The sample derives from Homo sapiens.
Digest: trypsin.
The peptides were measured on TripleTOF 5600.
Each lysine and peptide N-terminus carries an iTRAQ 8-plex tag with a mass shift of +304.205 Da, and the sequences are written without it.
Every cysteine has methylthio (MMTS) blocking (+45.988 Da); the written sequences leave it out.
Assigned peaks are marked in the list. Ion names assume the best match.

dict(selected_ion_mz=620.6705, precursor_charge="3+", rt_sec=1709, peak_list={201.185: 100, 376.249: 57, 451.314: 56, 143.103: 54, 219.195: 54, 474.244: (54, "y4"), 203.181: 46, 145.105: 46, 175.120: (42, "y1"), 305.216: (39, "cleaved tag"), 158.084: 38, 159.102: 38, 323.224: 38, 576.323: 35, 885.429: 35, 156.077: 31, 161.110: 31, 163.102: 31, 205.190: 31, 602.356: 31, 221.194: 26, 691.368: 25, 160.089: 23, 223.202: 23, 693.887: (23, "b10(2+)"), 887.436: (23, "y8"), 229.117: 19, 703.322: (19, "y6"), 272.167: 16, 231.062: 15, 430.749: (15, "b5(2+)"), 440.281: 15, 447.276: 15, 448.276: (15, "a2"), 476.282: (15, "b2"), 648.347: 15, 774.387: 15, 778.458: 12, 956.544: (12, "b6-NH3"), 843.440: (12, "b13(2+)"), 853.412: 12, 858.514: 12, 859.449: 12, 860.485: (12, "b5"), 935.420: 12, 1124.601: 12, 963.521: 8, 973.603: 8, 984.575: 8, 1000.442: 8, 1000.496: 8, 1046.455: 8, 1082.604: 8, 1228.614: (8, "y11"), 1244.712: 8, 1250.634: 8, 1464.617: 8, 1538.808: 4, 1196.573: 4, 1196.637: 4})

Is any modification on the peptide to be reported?
None to report.

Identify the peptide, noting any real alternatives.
{"NGRVEIIANDQGNR": 0.99}

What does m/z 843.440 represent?
Ion b13(2+) is the peak at m/z 843.440: the first 13 residues (NGRVEIIANDQGN), charge 2+.